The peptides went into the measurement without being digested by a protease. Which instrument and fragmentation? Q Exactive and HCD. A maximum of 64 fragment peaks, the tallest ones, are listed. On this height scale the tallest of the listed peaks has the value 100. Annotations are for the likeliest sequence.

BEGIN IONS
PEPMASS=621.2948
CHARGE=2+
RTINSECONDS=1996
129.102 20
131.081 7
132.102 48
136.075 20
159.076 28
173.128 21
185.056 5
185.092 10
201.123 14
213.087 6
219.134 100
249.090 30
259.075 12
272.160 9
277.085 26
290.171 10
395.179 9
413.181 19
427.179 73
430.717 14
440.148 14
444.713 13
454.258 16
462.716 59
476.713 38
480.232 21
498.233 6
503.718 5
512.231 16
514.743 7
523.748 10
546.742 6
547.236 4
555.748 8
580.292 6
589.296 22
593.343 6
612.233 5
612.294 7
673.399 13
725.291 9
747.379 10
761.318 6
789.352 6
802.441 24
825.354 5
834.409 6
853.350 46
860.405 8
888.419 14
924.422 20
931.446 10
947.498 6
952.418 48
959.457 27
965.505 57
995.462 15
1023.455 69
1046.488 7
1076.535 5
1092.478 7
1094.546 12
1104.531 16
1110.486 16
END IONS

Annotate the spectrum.
mz,ion
132.102,y1
219.134,y2
290.171,y3
673.399,y6
802.441,y7
965.505,y8
1094.546,y9
277.085,b2
440.148,b3
725.291,b5
853.350,b6
427.179,b6²⁺
952.418,b7
476.713,b7²⁺
1023.455,b8
512.231,b8²⁺
1110.486,b9
555.748,b9²⁺
201.123,y2-H2O
272.160,y3-H2O
947.498,y8-H2O
1076.535,y9-H2O
213.087,b2-CH4SO
259.075,b2-H2O
789.352,b6-CH4SO
888.419,b7-CH4SO
959.457,b8-CH4SO
503.718,b8-NH3²⁺
1046.488,b9-CH4SO
1092.478,b9-H2O
546.742,b9-H2O²⁺
547.236,b9-NH3²⁺
249.090,a2
825.354,a6
924.422,a7
995.462,a8
589.296,parent-CH4SO²⁺
612.294,parent-H2O²⁺
131.081,int AS-CO
159.076,int AS
136.075,imm(Y)

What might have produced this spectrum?
M(ox)EYERQVASL
Est. probability: 0.99
Alternatives: none